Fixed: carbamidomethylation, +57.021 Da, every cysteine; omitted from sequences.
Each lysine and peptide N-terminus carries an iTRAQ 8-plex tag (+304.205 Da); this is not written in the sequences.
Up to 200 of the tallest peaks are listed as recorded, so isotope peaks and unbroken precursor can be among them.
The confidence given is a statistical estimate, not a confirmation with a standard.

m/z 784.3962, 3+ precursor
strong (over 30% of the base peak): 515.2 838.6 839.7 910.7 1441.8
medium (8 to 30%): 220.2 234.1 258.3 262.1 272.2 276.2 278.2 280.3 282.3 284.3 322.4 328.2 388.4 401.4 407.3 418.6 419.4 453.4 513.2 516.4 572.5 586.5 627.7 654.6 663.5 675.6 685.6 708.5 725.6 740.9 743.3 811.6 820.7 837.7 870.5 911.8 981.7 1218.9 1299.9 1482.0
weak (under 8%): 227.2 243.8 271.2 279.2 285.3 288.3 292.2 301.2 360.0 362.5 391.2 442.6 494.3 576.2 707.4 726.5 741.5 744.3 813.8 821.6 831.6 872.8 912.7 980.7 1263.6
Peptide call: GDFTIPCDCAPPLSDLLR, 99%
Modified residues: only the fixed ones | Chemical formula: C95[13C]7H163N26[15N]O32S2 | Calculated mass: 2350.1604 Da | Precursor mass error: +2.7 ppm | Intensity explained: 31% | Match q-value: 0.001 | Measured neutral mass: 2350.167 Da | Stretches of unproven order: D2-T4, P6-C9, P12-S14, L17-R18
Assignments: {"271.2": "y_2-NH3+", "288.3": "y_2+", "362.5": "b_1+", "401.4": "y_3+", "407.3": "y_7++", "516.4": "y_4+", "586.5": "y_5-NH3+", "707.4": "b_4-H2O+", "725.6": "b_4+", "726.5": "b_4+ iso1", "838.6": "b_5+", "910.7": "y_8+", "911.8": "y_8+ iso1", "981.7": "y_9+", "1441.8": "b_10+"}

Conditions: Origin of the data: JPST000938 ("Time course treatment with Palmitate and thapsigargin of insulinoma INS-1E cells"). Sample from Rattus rattus. Sample conditions: material: INS-1E insulinoma cells; strain: INS-1E. Digested with trypsin. For these measurements the instrument was LTQ Orbitrap Velos and fragmentation was done by CID. MS2 resolution: low (0.5 m/z tolerance).